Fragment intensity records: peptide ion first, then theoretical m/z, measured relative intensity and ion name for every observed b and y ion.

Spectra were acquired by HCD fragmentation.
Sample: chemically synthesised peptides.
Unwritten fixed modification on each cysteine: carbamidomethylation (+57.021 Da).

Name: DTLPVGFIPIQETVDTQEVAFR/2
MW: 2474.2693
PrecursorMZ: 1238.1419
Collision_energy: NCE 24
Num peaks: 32
175.119 3 y1
217.082 1 b2
322.187 3 y2
330.166 3 b3
393.224 9 y3
427.219 4 b4
492.293 3 y4
526.287 4 b5
583.309 4 b6
621.336 3 y5
730.377 24 b7
749.394 2 y6
816.915 9 y14++
843.461 43 b8
850.442 6 y7
873.457 4 y15++
965.469 8 y8
975.502 3 y17++
1053.598 2 b10
1064.537 5 y9
1073.563 57 y19++
1130.105 6 y20++
1165.585 6 y10
1181.656 2 b11
1294.627 5 y11
1310.699 1 b12
1422.686 7 y12
1535.770 2 y13
1632.823 100 y14
1745.907 10 y15
1892.975 3 y16
1949.997 4 y17

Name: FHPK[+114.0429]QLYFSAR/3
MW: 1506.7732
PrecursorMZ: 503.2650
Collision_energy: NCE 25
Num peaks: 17
175.119 4 y1
240.632 4 y4++
285.135 56 b2
322.164 5 y5++
333.188 22 y3
376.696 10 b5++
433.238 13 b6++
480.257 79 y4
514.769 11 b7++
563.804 2 y8++
588.303 3 b8++
612.330 100 y9++
643.320 63 y5
752.384 11 b5
756.404 18 y6
865.468 14 b6
884.462 8 y7

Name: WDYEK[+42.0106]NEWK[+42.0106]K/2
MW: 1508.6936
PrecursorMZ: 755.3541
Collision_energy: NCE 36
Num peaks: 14
147.113 29 y1
302.114 62 b2
317.218 100 y2
465.177 8 b3
503.298 60 y3
594.219 6 b4
632.340 25 y4
746.383 46 y5
764.325 2 b5
916.489 49 y6
1007.411 4 b7
1045.531 27 y7
1208.595 21 y8
1323.622 21 y9

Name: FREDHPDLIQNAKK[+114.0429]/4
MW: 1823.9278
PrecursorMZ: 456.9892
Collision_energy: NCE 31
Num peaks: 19
261.156 2 y1
343.156 13 b5++
389.251 3 y2
433.219 2 b3
449.196 83 b7++
460.288 5 y3
505.738 100 b8++
548.246 26 b4
559.960 1 y13+++
562.280 40 b9++
574.331 3 y4
626.309 16 b10++
683.331 11 b11++
685.305 53 b5
718.849 6 b12++
782.897 2 b13++
897.385 3 b7
1010.469 3 b8
1123.553 2 b9